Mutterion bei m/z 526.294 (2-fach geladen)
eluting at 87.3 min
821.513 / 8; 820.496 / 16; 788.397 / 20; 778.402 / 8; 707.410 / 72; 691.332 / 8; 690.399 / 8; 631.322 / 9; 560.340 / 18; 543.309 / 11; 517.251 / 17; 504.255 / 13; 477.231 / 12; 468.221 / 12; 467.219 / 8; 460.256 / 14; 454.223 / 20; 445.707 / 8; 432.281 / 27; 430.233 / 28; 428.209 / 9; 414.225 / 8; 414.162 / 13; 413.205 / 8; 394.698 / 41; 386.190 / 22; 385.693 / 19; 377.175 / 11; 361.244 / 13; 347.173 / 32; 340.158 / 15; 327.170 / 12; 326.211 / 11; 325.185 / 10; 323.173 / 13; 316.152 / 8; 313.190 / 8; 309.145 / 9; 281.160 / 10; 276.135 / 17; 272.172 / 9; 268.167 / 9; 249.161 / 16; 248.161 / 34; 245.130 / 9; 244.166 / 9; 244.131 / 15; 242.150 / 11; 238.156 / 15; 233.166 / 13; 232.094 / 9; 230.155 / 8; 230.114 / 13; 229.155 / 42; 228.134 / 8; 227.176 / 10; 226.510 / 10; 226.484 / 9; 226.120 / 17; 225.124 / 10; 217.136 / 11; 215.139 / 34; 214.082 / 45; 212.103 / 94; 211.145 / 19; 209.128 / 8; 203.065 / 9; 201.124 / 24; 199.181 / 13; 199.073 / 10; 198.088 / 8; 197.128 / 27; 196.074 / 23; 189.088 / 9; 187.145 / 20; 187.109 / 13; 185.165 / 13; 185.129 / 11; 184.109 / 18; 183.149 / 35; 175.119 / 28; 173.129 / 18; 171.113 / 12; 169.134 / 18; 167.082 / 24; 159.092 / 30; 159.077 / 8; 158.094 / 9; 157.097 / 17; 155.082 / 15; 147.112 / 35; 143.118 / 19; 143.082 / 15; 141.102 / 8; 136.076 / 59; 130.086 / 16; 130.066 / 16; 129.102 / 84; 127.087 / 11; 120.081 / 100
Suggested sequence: (carb)-STLFQAITK
Posterior probability: 0.85
Next best: none of these (0.15)
PTMs: carbamylation on the N-terminus | Calculated mass: 1050.5710 Da | Intensity explained: 29% | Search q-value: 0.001 | Order taken from the database: S1-T2
Ions assigned:
120.081 imm F
129.102 y1-H2O
130.086 y1-NH3
147.112 y1
214.082 b2-H2O
232.094 b2
248.161 y2
313.190 int. QAI
327.170 b3-H2O
347.173 int. FQA
361.244 y3
432.281 y4
460.256 int. LFQA
543.309 y5-NH3
560.340 y5
691.332 b6
707.410 y6
820.496 y7

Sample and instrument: The sample comes from Sporothrix sp. Digested with trypsin. For these measurements the instrument was Orbitrap Exploris 480 and fragmentation was done by HCD.